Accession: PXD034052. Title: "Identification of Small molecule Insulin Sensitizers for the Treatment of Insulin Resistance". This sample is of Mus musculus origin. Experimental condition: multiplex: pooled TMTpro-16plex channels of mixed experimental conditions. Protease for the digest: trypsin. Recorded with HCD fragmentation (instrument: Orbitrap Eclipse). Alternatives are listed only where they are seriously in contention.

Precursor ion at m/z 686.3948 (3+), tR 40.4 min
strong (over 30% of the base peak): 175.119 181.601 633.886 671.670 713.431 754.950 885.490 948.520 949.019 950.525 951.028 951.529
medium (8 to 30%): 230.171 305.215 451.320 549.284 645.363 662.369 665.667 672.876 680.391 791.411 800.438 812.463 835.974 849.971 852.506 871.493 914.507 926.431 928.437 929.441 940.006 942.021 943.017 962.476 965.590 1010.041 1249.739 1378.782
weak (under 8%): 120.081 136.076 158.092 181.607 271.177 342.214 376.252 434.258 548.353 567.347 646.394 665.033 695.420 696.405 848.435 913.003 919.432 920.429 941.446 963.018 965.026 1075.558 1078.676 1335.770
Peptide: [TMTpro]-EDIEGNLLRPTGVALR
Assignment confidence: 99%
Other possibilities: none
PTMs: a TMTpro tag on the N-terminus
Elemental formula: C83[13C]7H154N24[15N]2O28
Monoisotopic mass: 2056.1601 Da
Precursor mass error: +1.2 ppm
Matched intensity: 43%
Bonds covered: 12 of 15
From protein: Dysferlin (Dysf, Q9ESD7)
Residues: 364-379
Peak assignments: y14 2+ 754.950, y7 713.431, y12 2+ 633.886, y1 175.119, b14 2+ 885.490, b13 2+ 849.971, b2 549.284, y15 2+ 812.463, b6 962.476, y12-NH3 1249.739, y8-NH3 852.506, b3 662.369, y9-NH3 965.590, y13-NH3 1378.782, b4 791.411, b9 2+ 672.876, b12 2+ 800.438, whole tag 305.215, precursor-H2O 3+ 680.391, y7-NH3 696.405, y1-NH3 158.092, b1 434.258, b7 1075.558, b5 848.435, y7-H2O 695.420, y10 2+ 548.353, y3-NH3 342.214, y10-NH3 1078.676, y2-NH3 271.177